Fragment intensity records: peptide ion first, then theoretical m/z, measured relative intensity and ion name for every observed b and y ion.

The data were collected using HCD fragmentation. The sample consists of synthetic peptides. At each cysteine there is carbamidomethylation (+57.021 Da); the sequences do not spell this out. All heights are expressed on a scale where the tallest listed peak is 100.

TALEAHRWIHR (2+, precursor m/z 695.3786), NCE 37
173.092 : 28 "b2" | 175.119 : 100 "y1" | 286.176 : 14 "b3" | 312.178 : 10 "y2" | 415.219 : 4 "b4" | 425.262 : 8 "y3" |
488.273 : 27 "y7²⁺" | 609.336 : 9 "y9²⁺" | 611.341 : 20 "y4" | 623.315 : 5 "b6" | 779.416 : 10 "b7" | 965.495 : 5 "b8" |
1078.579 : 14 "b9" | 1215.638 : 14 "b10"

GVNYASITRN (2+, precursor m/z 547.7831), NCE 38
133.061 : 5 "y1" | 136.074 : 17 "imm(Y)" | 157.097 : 36 "b2" | 271.140 : 46 "b3" | 289.162 : 6 "y2" | 390.210 : 22 "y3" |
412.717 : 1 "y7²⁺" | 434.203 : 4 "b4" | 481.756 : 1 "b9²⁺" | 503.294 : 18 "y4" | 505.241 : 2 "b5" | 590.326 : 87 "y5" |
592.273 : 1 "b6" | 661.363 : 100 "y6" | 806.404 : 4 "b8" | 824.426 : 36 "y7" | 938.469 : 26 "y8" | 962.505 : 1 "b9"

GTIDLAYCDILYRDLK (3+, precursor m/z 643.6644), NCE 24
147.113 : 3 "y1" | 159.076 : 12 "b2" | 260.197 : 13 "y2" | 272.160 : 2 "b3" | 347.698 : 1 "y5²⁺" | 375.224 : 1 "y3" |
387.187 : 9 "b4" | 404.240 : 1 "y6²⁺" | 460.782 : 1 "y7²⁺" | 500.271 : 4 "b5" | 518.295 : 1 "y8²⁺" | 531.325 : 1 "y4" |
571.309 : 1 "b6" | 598.311 : 5 "y9²⁺" | 679.842 : 31 "y10²⁺" | 694.388 : 2 "y5" | 715.361 : 57 "y11²⁺" | 734.372 : 1 "b7" |
771.903 : 41 "y12²⁺" | 807.472 : 2 "y6" | 829.416 : 100 "y13²⁺" | 835.398 : 1 "b14²⁺" | 885.958 : 39 "y14²⁺" | 891.940 : 1 "b15²⁺" |
920.556 : 2 "y7" | 1009.430 : 1 "b9" | 1035.583 : 1 "y8" | 1195.614 : 1 "y9" | 1358.677 : 1 "y10" | 1398.661 : 2 "b12" |
1429.714 : 1 "y11"

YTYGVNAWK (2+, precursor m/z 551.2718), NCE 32
147.113 : 12 "y1" | 265.118 : 49 "b2" | 309.174 : 1 "y5²⁺" | 333.192 : 27 "y2" | 404.229 : 14 "y3" | 419.216 : 9 "y7²⁺" |
428.182 : 1 "b3" | 469.740 : 1 "y8²⁺" | 485.203 : 2 "b4" | 518.272 : 23 "y4" | 584.271 : 1 "b5" | 617.341 : 11 "y5" |
674.362 : 62 "y6" | 698.314 : 1 "b6" | 769.352 : 1 "b7" | 837.425 : 100 "y7" | 938.473 : 31 "y8" | 955.431 : 1 "b8"

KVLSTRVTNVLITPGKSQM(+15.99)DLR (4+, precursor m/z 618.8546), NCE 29
175.119 : 14 "y1" | 228.171 : 11 "b2" | 288.203 : 96 "y2" | 341.255 : 6 "b3" | 349.847 : 2 "y9³⁺" | 383.182 : 2 "y6²⁺" |
403.230 : 3 "y3" | 442.282 : 2 "b12³⁺" | 447.229 : 5 "y7²⁺" | 475.740 : 3 "y8²⁺" | 500.301 : 14 "b9²⁺" | 524.266 : 83 "y9²⁺" |
527.323 : 2 "b15³⁺" | 549.835 : 42 "b10²⁺" | 550.265 : 3 "y4" | 574.790 : 32 "y10²⁺" | 606.377 : 41 "b11²⁺" | 631.332 : 17 "y11²⁺" |
662.919 : 17 "b12²⁺" | 678.324 : 7 "y5" | 687.874 : 11 "y12²⁺" | 690.729 : 6 "b19³⁺" | 711.388 : 21 "y19³⁺" | 713.443 : 12 "b13²⁺" |
729.072 : 15 "b20³⁺" | 737.408 : 5 "y13²⁺" | 749.083 : 100 "y20³⁺" | 765.356 : 23 "y6" | 782.105 : 52 "y21³⁺" | 950.472 : 6 "y8" |
999.595 : 4 "b9" | 1047.525 : 28 "y9" | 1098.663 : 7 "b10" | 1148.573 : 7 "y10" | 1211.747 : 5 "b11"

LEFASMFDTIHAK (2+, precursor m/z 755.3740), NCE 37
147.113 : 8 "y1" | 218.150 : 10 "y2" | 243.134 : 100 "b2" | 355.209 : 73 "y3" | 390.202 : 16 "b3" | 468.293 : 9 "y4" |
525.258 : 3 "y9²⁺" | 569.341 : 17 "y5" | 684.367 : 19 "y6" | 831.436 : 32 "y7" | 962.476 : 17 "y8" | 1049.508 : 35 "y9" |
1120.546 : 17 "y10" | 1267.614 : 15 "y11"

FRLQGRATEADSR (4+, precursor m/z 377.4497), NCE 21
131.579 : 1 "y2²⁺" | 152.592 : 1 "b2²⁺" | 175.119 : 3 "y1" | 189.093 : 3 "y3²⁺" | 209.134 : 1 "b3²⁺" | 224.611 : 4 "y4²⁺" |
262.151 : 44 "y2" | 273.163 : 2 "b4²⁺" | 277.165 : 1 "b7³⁺" | 304.177 : 6 "b2" | 310.847 : 2 "b8³⁺" | 353.861 : 3 "b9³⁺" |
364.179 : 2 "y10³⁺" | 377.178 : 64 "y3" | 377.540 : 2 "b10³⁺" | 379.725 : 1 "b6²⁺" | 401.874 : 1 "y11³⁺" | 415.243 : 2 "b7²⁺" |
417.261 : 2 "b3" | 448.215 : 18 "y4" | 453.225 : 1 "y8²⁺" | 453.908 : 5 "y12³⁺" | 465.767 : 37 "b8²⁺" | 481.736 : 8 "y9²⁺" |
530.288 : 100 "b9²⁺" | 545.765 : 2 "y10²⁺" | 565.807 : 17 "b10²⁺" | 577.258 : 1 "y5" | 602.307 : 1 "y11²⁺" | 623.320 : 1 "b11²⁺"

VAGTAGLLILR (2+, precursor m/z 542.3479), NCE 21
171.113 : 70 "b2" | 175.119 : 7 "y1" | 228.134 : 15 "b3" | 288.203 : 14 "y2" | 329.182 : 28 "b4" | 400.219 : 28 "b5" |
401.287 : 22 "y3" | 457.295 : 20 "y9²⁺" | 492.814 : 18 "y10²⁺" | 514.371 : 24 "y4" | 627.455 : 13 "y5" | 684.477 : 84 "y6" |
755.514 : 61 "y7" | 856.561 : 14 "y8" | 913.583 : 100 "y9" | 984.620 : 20 "y10"